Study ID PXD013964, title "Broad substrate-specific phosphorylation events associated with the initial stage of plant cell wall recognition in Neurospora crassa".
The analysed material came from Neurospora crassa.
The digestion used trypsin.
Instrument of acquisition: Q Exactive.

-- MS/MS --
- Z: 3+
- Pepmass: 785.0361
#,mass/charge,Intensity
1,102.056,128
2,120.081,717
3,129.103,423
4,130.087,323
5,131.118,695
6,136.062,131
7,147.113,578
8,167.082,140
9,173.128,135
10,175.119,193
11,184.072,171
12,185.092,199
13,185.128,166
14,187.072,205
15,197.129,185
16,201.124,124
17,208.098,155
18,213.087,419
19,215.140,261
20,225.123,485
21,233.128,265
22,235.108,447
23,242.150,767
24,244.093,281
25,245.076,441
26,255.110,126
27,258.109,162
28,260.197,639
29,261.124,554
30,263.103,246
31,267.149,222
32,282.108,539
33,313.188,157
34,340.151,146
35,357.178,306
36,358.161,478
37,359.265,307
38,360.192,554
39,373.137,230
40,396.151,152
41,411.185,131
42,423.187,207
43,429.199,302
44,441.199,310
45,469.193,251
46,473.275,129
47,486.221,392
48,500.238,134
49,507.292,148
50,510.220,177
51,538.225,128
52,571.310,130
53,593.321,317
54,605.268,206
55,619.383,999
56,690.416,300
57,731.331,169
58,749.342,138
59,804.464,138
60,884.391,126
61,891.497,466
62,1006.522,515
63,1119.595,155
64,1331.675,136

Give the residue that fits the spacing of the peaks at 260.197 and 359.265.
For a gap of 99.068, the match is valine (V), with residue mass 99.068.

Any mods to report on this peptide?
Yes, phosphorylation on S9.

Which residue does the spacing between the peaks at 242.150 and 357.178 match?
The observed gap, 115.028, agrees with the residue mass of aspartate (D), 115.027.

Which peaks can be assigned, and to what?
102.056: Imm-E | 129.103: y1-H2O | 130.087: y1-NH3 | 147.113: y1 | 225.123: b2-NH3 | 242.150: b2 | 260.197: y2 | 340.151: b3-NH3 | 357.178: b3 | 358.161: internal-DEI | 359.265: y3 | 360.192: internal-PYV | 373.137: internal-QDE | 429.199: internal-DEIA | 441.199: internal-PDLD | 469.193: b4-NH3 | 473.275: internal-PYVL | 486.221: b4 | 619.383: y5 | 690.416: y6 | 804.464: y7 | 891.497: y8 | 1006.522: y9 | 1119.595: y10 | 1331.675: y12

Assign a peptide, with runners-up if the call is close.
  LQDEIAANS[Phospho]PDLDSNAPYVLK (99%)

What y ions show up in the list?
y1, y2, y3, y5, y6, y7, y8, y9, y10 and y12.